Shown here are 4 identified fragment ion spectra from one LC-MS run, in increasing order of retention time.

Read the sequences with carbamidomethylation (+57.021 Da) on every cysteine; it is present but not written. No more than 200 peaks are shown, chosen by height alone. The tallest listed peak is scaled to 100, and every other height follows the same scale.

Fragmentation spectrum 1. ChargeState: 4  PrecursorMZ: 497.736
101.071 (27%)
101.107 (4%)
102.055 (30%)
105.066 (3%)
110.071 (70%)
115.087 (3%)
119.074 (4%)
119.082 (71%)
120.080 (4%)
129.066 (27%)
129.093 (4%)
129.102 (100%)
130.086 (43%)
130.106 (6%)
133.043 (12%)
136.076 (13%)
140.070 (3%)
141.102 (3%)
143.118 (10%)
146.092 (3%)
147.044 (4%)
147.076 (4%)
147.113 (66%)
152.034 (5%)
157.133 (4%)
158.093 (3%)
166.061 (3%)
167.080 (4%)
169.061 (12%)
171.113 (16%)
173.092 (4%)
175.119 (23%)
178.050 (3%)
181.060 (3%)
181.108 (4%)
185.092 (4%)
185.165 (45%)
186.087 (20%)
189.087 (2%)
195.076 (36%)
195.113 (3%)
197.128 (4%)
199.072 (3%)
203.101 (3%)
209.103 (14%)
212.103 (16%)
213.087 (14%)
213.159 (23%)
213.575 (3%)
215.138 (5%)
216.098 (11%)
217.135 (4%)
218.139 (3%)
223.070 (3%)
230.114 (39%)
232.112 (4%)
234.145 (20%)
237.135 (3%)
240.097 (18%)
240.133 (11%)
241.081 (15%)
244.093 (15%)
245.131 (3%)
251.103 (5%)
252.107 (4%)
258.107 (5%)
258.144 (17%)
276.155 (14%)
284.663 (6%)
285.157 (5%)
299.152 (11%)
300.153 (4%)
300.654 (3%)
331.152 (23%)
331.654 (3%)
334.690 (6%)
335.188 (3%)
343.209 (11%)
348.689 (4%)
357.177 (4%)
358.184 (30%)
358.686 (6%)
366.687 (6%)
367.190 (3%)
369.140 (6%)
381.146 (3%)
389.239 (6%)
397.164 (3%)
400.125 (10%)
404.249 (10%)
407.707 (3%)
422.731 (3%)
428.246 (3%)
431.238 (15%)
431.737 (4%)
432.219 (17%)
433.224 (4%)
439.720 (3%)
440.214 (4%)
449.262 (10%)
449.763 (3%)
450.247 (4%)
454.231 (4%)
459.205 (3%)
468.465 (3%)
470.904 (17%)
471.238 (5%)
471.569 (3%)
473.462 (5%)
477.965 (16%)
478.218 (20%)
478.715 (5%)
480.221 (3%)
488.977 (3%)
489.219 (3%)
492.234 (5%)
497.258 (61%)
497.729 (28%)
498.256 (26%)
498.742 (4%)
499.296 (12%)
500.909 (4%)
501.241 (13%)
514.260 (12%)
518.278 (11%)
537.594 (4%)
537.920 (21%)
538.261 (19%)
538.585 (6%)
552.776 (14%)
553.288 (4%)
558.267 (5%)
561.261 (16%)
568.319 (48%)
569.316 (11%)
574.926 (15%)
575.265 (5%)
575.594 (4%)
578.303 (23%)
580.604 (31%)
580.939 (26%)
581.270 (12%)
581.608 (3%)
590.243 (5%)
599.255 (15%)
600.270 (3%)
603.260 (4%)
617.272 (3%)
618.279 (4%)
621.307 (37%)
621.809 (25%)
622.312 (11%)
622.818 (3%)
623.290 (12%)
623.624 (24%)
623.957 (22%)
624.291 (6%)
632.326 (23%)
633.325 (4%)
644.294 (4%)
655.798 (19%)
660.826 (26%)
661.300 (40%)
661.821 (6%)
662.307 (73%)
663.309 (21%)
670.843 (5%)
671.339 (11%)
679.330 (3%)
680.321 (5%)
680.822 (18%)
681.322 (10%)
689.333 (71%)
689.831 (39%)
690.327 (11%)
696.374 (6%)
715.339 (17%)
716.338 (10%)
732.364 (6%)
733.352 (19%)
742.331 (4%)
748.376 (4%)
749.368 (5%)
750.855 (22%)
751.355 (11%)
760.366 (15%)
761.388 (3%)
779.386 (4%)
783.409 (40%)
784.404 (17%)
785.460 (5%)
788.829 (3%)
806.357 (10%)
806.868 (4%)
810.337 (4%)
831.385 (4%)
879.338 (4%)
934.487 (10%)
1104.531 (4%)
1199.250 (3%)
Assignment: TQEQCVHNETKNELEK at M+1, probability 90%
Peak assignments: imm. Q 101.07, imm. K 101.11, imm. E 102.06, imm. H 110.07, y(1)-H2O 129.10, y(1)-NH3 130.09, y(1)-H2O 13C 130.11, imm. C(cam) 133.04, y(1) 147.11, b(2)-H2O 212.10, b(2)-NH3 213.09, b(2) 230.11, y(2)-H2O 258.14, y(2) 276.16, internal NEL 357.18, y(3) 389.24, internal CVH 397.16, y(7)++ 431.24, y(7)++ 13C 431.74, internal VHNE 480.22, y(12)+++ 500.91, y(12)+++ 13C 501.24, y(4) 518.28, y(9)++ 552.78, y(10)++ 621.31, y(10)++ 13C 621.81, y(10)++ 13C2 622.31, y(10)++ 13C3 622.82, y(5) 632.33, y(5) 13C 633.33, y(11)++ 670.84, y(11)++ 13C 671.34, y(12)++ 750.86, y(12)++ 13C 751.36

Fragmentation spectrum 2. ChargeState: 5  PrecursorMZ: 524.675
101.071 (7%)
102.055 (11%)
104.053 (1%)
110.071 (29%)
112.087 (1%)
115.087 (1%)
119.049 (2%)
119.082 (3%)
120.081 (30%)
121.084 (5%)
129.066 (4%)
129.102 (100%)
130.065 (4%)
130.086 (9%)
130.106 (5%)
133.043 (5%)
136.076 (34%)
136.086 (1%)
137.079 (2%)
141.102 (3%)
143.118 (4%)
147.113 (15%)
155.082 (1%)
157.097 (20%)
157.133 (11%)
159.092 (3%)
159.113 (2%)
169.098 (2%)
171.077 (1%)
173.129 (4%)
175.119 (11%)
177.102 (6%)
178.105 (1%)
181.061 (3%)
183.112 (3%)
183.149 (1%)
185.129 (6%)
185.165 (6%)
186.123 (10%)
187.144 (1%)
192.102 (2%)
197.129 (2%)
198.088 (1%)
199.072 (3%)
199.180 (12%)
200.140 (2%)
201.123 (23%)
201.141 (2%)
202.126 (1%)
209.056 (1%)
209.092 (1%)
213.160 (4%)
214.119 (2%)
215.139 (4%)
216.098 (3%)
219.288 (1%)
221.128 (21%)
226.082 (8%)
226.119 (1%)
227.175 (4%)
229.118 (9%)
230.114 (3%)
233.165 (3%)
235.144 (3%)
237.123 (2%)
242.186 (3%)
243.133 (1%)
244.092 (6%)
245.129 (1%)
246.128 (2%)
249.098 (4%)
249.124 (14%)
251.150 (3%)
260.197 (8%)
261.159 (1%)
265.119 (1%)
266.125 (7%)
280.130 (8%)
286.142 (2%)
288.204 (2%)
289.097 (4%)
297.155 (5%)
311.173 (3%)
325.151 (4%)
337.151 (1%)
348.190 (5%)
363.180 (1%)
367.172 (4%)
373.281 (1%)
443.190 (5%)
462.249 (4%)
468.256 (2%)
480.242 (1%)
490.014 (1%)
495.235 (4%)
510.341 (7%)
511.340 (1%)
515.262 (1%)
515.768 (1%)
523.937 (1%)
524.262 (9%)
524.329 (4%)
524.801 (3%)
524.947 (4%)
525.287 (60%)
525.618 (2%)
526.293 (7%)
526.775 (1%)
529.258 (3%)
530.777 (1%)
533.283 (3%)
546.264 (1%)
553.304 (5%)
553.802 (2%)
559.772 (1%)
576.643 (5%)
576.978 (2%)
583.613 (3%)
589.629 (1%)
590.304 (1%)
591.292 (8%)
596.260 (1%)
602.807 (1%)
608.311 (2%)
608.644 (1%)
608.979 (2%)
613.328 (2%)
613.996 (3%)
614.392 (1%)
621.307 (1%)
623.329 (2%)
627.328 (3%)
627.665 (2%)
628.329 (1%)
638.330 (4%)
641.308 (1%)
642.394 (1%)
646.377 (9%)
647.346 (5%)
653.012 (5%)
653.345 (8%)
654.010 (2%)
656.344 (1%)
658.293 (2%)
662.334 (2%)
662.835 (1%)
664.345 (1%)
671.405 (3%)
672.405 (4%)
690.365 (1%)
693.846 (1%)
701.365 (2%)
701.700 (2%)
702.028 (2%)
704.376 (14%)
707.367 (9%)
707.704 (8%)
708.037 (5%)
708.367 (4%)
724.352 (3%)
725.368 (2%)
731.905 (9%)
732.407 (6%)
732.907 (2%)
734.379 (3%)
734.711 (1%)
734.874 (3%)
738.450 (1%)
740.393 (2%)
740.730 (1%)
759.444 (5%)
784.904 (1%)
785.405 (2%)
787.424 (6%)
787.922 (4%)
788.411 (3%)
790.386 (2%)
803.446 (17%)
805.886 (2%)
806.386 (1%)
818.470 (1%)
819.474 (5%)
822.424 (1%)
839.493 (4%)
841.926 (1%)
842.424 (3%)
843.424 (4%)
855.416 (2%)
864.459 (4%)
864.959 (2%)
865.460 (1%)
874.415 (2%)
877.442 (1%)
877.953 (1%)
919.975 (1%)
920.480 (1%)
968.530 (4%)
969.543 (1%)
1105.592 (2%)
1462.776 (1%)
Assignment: GVENVYTQHQPFLHETLDHLIK at M+1, probability 90%
Peak assignments: imm. Q 101.07, imm. E 102.06, imm. H 110.07, imm. F 120.08, imm. F 13C 121.08, a(2) 129.10, y(1)-NH3 130.09, a(2) 13C 130.11, imm. Y 136.08, imm. Y 13C 137.08, y(1) 147.11, b(2) 157.10, internal NV-CO 186.12, y(3)++ 187.14, internal TL-H2O 197.13, internal LI-CO 199.18, internal VE-CO 201.12, internal VE-CO 13C 202.13, internal NV 214.12, internal TL 215.14, internal EN-CO 216.10, internal EN-H2O 226.08, internal QP 226.12, internal LI 227.18, internal VE 229.12, internal TQ 230.11, internal FL-CO 233.17, internal YT-CO 237.12, y(2)-H2O 242.19, internal EN 244.09, internal PF 245.13, internal LH 251.15, y(2) 260.20, internal FL 261.16, internal YT 265.12, internal QH 266.13, b(3) 286.14, internal HQP 363.18, internal TQH 367.17, y(3) 373.28, y(4) 510.34, y(4) 13C 511.34, y(9)++ 553.30, y(9)++ 13C 553.80, y(14)+++ 576.64, y(14)+++ 13C 576.98, y(16)+++ 653.01, y(16)+++ 13C 653.35, y(17)+++ 707.37, y(17)+++ 13C 707.70, y(17)+++ 13C2 708.04, y(17)+++ 13C3 708.37, y(12)++ 731.91, y(12)++ 13C 732.41, y(12)++ 13C2 732.91, y(6) 738.45, y(18)+++ 740.39, y(18)+++ 13C 740.73, y(13)-NH3++ 787.42, y(13)-NH3++ 13C 787.92, y(7) 839.49, y(14)++ 864.46, y(14)++ 13C 864.96, y(14)++ 13C2 865.46, y(15)-NH3++ 919.98, y(15)-NH3++ 13C 920.48, y(8) 968.53, y(9) 1105.59

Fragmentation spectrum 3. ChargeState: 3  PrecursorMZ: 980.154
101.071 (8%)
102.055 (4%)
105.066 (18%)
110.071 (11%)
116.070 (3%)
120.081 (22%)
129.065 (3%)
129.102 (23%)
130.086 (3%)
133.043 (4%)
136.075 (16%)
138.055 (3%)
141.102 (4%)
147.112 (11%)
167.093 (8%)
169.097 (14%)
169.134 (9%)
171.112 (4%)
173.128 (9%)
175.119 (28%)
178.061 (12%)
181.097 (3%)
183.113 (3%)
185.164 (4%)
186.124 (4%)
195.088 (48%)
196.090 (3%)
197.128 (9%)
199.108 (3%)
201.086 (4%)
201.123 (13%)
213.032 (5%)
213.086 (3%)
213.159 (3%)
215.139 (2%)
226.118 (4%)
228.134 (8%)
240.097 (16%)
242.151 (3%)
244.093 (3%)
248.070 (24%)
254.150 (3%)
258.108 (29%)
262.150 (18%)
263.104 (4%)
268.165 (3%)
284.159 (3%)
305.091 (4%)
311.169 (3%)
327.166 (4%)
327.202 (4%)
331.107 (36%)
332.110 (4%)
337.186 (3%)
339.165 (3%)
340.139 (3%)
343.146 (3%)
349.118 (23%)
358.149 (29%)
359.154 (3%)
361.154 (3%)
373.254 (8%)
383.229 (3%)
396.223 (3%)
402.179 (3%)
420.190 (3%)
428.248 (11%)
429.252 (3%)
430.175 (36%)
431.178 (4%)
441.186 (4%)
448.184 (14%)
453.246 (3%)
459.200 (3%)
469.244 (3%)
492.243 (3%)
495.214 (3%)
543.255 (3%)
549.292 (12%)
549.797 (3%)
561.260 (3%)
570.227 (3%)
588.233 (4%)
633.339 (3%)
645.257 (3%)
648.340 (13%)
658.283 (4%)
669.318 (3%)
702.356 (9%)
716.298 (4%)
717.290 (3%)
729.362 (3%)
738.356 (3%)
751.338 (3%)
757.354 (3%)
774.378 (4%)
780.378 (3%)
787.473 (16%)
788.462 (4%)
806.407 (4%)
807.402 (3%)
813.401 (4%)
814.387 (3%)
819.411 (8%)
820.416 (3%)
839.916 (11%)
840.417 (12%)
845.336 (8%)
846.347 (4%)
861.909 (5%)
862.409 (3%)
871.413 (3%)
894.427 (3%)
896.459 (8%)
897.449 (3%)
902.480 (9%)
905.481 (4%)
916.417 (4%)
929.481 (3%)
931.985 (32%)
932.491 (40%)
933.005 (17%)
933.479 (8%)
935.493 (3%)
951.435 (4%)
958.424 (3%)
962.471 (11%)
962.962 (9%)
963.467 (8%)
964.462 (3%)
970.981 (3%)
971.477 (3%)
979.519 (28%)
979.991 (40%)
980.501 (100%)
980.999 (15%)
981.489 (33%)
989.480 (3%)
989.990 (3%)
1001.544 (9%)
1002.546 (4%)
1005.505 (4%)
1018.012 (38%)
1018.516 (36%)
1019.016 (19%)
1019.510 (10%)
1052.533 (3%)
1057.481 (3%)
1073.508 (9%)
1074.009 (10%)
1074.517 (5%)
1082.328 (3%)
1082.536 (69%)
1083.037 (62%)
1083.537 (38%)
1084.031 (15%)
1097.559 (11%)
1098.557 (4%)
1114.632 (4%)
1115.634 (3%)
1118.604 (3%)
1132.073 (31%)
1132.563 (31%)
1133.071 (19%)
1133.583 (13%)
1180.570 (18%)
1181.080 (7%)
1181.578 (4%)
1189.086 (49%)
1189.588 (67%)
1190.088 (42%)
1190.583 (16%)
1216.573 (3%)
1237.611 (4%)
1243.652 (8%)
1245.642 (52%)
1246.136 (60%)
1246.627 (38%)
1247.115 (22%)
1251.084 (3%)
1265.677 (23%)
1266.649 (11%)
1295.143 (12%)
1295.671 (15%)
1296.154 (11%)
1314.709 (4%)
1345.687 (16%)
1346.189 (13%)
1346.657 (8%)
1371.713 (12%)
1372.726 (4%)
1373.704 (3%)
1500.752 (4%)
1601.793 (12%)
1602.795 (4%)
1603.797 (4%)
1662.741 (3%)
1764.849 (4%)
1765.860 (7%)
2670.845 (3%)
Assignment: SCTVLNVEGDALGAGLLQNYVDRTESR at M+1, probability 90%
Peak assignments: imm. Q 101.07, imm. E 102.06, internal GA 129.07, imm. C(cam) 133.04, imm. Y 136.08, internal LG 171.11, internal TV-CO 173.13, y(1) 175.12, internal TV-H2O 183.11, internal VL-CO 185.16, internal TV 201.12, internal VL 213.16, internal LN 228.13, internal LQ 242.15, internal GDA 244.09, b(2) 248.07, y(2) 262.15, internal VLN 327.20, b(3)-H2O 331.11, b(3)-H2O 13C 332.11, b(3) 349.12, internal CTV 361.15, a(4) 420.19, internal TVLN 428.25, internal TVLN 13C 429.25, b(4)-H2O 430.18, b(4)-H2O 13C 431.18, b(4) 448.18, y(4) 492.24, b(5)-H2O 543.26, b(5) 561.26, y(5) 648.34, b(6)-NH3 658.28, b(7)-NH3 757.35, b(7) 774.38, y(15)++ 839.92, y(15)++ 13C 840.42, y(16)++ 896.46, y(17)++ 931.99, y(17)++ 13C 932.49, y(19)++ 1018.01, y(19)++ 13C 1018.52, y(19)++ 13C2 1019.02, y(19)++ 13C3 1019.51, y(20)-H2O++ 1073.51, y(20)-H2O++ 13C 1074.01, y(20)-H2O++ 13C2 1074.52, y(20)++ 1082.54, y(20)++ 13C 1083.04, y(20)++ 13C2 1083.54, y(20)++ 13C3 1084.03, y(21)++ 1132.07, y(22)-NH3++ 1180.57, y(22)-NH3++ 13C 1181.08, y(22)-NH3++ 13C2 1181.58, y(22)++ 1189.09, y(22)++ 13C 1189.59, y(22)++ 13C2 1190.09, y(22)++ 13C3 1190.58, y(23)++ 1245.64, y(23)++ 13C 1246.14, y(23)++ 13C2 1246.63, y(24)++ 1295.14, y(25)++ 1345.69, y(25)++ 13C 1346.19, y(14)-H2O 1603.80

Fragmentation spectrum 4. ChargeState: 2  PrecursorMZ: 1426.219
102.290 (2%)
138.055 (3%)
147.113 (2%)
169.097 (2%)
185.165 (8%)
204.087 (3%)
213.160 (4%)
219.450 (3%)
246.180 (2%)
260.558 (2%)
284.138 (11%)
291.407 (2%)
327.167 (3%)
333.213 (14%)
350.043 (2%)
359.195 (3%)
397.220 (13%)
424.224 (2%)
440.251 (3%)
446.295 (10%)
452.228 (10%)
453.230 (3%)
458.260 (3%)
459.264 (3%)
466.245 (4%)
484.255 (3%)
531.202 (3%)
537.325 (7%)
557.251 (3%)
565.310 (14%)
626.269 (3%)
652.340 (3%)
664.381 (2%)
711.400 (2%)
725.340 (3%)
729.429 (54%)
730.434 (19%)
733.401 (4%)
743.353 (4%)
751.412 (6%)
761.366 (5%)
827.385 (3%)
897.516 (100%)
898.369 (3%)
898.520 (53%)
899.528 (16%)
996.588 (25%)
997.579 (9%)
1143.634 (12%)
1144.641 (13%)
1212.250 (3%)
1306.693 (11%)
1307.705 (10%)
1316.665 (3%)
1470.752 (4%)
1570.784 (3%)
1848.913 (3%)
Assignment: IVSSASTDLQDYTYYFVPAPWLSVK at M+1, probability 90%
Peak assignments: y(1) 147.11, internal PA 169.10, a(2) 185.17, b(2) 213.16, y(2) 246.18, internal PW 284.14, y(3) 333.21, internal PWL 397.22, b(5)-H2O 440.25, y(4) 446.30, internal PAPW 452.23, internal PAPW 13C 453.23, b(5) 458.26, internal PWLS 484.26, internal PAPWL 565.31, internal PAPWLS 652.34, y(6) 729.43, y(6) 13C 730.43, b(8)-H2O 743.35, b(8) 761.37, y(8) 897.52, y(8) 13C 898.52, y(8) 13C2 899.53, y(9) 996.59, y(15) 1848.91

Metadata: The sample under study is from Homo sapiens. Sample details: strain: primary erythroid progenitor (CFU-E) cells; material: whole cell lysate; clinical group: healthy donor; treatment: unstimulated, growth factor deprived; method: label-free LC-MS/MS, Q Exactive. Digested with trypsin. Precursor fragmentation: HCD.